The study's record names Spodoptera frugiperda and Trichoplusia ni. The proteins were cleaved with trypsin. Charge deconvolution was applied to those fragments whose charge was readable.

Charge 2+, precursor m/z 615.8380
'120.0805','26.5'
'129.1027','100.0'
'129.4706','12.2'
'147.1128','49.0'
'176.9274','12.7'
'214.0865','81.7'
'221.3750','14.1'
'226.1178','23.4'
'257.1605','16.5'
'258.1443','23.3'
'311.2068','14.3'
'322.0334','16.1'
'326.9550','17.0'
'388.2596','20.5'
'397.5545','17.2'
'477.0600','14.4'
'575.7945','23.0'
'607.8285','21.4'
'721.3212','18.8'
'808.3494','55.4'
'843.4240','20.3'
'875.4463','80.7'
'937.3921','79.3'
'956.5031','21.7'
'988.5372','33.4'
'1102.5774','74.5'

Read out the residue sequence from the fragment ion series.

A neutral mass of 1229.661 Da follows from the precursor at m/z 615.8380 with charge 2+.

Starting from water plus a proton (19.018), the y series reads from the C-terminus:
y1 147.1128: +128.0950 = K
y3 388.2596: +241.1468 = a mass that would fit L/I + Q
y? 875.4463: +487.1867 = a stretch of undetermined residues
y? 988.5372: +113.0909 = L/I
y? 1102.5774: +114.0402 = N
Last y -> MH+ (whole peptide): 128.09 = K

b fragments, read from the N-terminus, starting with one proton (1.007):
b? 843.4240: +842.4167 = a stretch of undetermined residues
b? 956.5031: +113.0791 = L/I
MH+ less water exceeds the last b ion by 256.16, corresponding to a mass that would fit K + Q

The complement of y 147.1128 lies 128.06 from b 956.5031: Q

Putting the steps together: KNL<487.1867>LQK. This is not a full sequence. L = Leu or Ile.

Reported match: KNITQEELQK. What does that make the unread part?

The gap of 487.1867 is TQEE, calculated 487.191.
Whole peptide: calculated 1229.662 Da, measured 1229.661.

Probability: 99%
Assignments: 129.1027 [y1-H2O], 875.4463 [y7], 1102.5774 [y9], 147.1128 [y1], 988.5372 [y8], 226.1178 [b2-NH3], 258.1443 [y2-NH3], 956.5031 [b8], 388.2596 [y3], 843.4240 [b7], 257.1605 [y2-H2O]